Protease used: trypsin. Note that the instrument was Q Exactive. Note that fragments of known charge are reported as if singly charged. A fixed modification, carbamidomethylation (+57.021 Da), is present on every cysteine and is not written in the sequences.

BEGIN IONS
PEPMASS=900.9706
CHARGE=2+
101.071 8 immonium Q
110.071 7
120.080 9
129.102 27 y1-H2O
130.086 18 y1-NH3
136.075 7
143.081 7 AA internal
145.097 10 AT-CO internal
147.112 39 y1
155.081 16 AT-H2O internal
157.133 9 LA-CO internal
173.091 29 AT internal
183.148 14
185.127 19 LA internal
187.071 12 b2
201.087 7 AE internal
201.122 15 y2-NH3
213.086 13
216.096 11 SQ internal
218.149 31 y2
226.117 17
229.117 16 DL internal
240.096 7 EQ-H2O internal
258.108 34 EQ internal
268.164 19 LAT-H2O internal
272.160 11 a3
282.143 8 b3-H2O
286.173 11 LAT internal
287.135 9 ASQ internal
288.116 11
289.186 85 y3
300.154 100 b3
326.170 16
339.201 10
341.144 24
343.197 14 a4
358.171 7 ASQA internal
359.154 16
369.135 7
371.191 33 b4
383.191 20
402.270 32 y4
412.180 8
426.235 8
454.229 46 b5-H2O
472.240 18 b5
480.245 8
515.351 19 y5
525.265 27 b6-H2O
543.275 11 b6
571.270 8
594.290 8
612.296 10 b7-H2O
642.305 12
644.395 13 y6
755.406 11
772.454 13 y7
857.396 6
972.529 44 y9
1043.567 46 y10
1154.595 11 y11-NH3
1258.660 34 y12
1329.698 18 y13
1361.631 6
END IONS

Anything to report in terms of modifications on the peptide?
No, none.

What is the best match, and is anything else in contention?
ADLATASQAAEQELIAAK, 0.99

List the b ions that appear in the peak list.
b2, b3, b4, b5 and b6.

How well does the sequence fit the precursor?
theoretical_mz=900.9705; error=+0.1 ppm.

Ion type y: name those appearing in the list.
y1, y2, y3, y4, y5, y6, y7, y9, y10, y12 and y13.

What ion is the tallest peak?
Peak m/z 300.154 -> b3: the first 3 residues (ADL), charge 1+.